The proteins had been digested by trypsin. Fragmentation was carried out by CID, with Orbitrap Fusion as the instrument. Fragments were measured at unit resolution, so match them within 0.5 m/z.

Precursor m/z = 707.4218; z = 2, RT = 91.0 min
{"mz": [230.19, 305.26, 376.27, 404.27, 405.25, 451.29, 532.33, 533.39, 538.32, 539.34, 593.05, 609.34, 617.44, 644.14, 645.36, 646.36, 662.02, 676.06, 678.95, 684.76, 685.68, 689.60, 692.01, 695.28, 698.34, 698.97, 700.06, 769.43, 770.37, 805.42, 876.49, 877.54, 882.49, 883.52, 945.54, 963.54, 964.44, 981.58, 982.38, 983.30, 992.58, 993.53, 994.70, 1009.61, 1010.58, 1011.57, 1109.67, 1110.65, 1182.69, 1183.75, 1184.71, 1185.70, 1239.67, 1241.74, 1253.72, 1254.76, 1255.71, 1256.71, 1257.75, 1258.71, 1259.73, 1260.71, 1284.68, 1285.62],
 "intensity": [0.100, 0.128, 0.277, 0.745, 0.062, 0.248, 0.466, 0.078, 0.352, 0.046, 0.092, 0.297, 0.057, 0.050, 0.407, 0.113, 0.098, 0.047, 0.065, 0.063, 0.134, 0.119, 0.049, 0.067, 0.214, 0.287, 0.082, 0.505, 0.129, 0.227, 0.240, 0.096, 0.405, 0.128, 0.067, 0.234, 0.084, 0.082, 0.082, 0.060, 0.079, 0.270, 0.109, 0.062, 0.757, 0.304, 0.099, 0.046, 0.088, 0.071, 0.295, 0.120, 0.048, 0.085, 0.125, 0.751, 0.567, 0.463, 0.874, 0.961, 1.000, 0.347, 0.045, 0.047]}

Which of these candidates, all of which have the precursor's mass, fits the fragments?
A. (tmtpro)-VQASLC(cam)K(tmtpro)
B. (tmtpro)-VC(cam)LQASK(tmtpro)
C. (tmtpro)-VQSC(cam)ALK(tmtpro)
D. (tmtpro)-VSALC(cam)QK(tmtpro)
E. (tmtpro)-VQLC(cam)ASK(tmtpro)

Answer: E
Match counts for b and y ions: 6 for A, 8 for B, 6 for C, 4 for D and 12 for E.

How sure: confident, 99%
Fragment assignments: a1 (376.27); b1 (404.27); b1 isotope (405.25); y1 (451.29); b2 (532.33); b2 isotope (533.39); y2 (538.32); y2 isotope (539.34); y3 (609.34); a3 (617.44); b3 (645.36); b3 isotope (646.36); precursor-H2O++ (698.34); y4 (769.43); y4 isotope (770.37); b4 (805.42); b5 (876.49); b5 isotope (877.54); y5 (882.49); y5 isotope (883.52); b6-H2O (945.54); b6 (963.54); b6 isotope (964.44); y6-H2O (992.58); y6-NH3 (993.53); y6-NH3 isotope (994.70); y6 (1010.58); y6 isotope (1011.57)